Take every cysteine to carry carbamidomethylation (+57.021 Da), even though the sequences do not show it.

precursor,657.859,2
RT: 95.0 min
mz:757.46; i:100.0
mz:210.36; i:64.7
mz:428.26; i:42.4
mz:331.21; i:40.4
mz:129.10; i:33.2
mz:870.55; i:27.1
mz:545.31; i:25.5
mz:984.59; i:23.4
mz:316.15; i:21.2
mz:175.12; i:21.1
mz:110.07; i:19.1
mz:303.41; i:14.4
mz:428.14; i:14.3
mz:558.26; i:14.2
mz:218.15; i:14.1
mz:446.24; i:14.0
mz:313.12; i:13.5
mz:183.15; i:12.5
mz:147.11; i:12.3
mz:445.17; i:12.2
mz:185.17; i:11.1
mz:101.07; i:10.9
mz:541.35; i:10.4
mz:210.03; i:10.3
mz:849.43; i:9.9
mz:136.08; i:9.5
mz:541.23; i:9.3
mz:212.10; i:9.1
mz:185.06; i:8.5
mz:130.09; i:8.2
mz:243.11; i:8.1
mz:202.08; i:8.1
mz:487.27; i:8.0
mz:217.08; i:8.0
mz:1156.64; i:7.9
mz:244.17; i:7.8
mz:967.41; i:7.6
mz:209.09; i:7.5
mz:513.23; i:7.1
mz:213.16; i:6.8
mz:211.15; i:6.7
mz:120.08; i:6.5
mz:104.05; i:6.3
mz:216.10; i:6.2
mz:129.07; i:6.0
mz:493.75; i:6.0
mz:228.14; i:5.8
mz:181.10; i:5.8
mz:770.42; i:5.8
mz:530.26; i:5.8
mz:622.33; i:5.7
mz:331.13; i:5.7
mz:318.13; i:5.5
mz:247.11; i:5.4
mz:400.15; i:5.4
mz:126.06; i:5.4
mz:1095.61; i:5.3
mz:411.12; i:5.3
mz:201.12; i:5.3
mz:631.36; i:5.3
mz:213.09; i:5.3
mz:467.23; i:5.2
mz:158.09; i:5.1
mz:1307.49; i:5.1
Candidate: N(deam)SQNIVLVDGVR (confidence 55%) or NSQ(deam)NIVLVDGVR (confidence 45%)
From protein: acetyl-CoA C-acyltransferase (Mtpbeta, O77466); Protein positions: 40-51; Organism: Drosophila melanogaster
Matched peaks for the first candidate: imm. Q (101.07), y1-NH3 (158.09), y1 (175.12), b2-H2O (185.06), internal IV-CO (185.17), internal IV (213.16), internal SQ (216.10), internal NI (228.14), internal QN (243.11), b3-H2O (313.12), b3 (331.13), y3 (331.21), b4-NH3 (428.14), b4 (445.17), y4 (446.24), a5 (530.26), b5-NH3 (541.23), y5 (545.31), b5 (558.26), y7 (757.46), y8 (870.55), y9 (984.59), y10-NH3 (1095.61)

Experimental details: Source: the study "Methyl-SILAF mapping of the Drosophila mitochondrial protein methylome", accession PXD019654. The sample comes from Drosophila melanogaster. For digestion, trypsin was used. Method used for fragmentation: HCD.